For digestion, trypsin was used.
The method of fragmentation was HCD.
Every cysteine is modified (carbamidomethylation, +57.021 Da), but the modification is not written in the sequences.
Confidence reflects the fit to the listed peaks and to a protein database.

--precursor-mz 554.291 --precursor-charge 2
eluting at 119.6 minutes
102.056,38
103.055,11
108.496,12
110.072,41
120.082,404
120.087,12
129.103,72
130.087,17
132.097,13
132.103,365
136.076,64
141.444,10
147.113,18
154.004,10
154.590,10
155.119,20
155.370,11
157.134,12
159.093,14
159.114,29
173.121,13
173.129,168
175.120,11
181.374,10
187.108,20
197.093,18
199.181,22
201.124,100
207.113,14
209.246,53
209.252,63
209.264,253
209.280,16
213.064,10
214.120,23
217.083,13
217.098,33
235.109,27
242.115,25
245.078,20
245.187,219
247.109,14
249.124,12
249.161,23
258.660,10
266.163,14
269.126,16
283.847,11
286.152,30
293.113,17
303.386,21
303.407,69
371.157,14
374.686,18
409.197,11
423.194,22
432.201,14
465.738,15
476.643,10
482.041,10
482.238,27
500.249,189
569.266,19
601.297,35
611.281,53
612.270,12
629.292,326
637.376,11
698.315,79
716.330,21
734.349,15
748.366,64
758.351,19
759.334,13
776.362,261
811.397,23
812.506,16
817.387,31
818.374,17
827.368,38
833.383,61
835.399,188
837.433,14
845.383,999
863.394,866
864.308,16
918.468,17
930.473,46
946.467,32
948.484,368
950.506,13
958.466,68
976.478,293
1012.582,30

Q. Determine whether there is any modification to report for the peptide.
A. No.

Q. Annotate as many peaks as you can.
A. 132.103 is y1 +L; 245.187 is y2 +L; 286.152 is b2 +ER; 500.249 is b4 +VD; 629.292 is b5 +E; 776.362 is b6 +F; 863.394 is b7 +S; 432.201 is b7 2+; 976.478 is b8 +L; 269.126 is b2-NH3; 482.238 is b4-H2O; 242.115 is b4-NH3 2+; 611.281 is b5-H2O; 612.270 is b5-NH3; 758.351 is b6-H2O; 759.334 is b6-NH3; 845.383 is b7-H2O; 423.194 is b7-H2O 2+; 958.466 is b8-H2O; 102.056 is a1; 601.297 is a5; 748.366 is a6; 835.399 is a7; 948.484 is a8; 173.129 is int SL-CO; 201.124 is int SL; 207.113 is int FS-CO; 217.083 is int DE-CO; 217.098 is int FS-H2O; 235.109 is int FS; 245.078 is int DE; 120.082 is imm F

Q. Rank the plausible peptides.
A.
- ERVDEFSLL [99%]

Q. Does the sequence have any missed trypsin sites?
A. Count: 1. Location: after R2.

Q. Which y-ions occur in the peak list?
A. y1 and y2.

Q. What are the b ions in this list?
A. b2, b4, b5, b6, b7 and b8.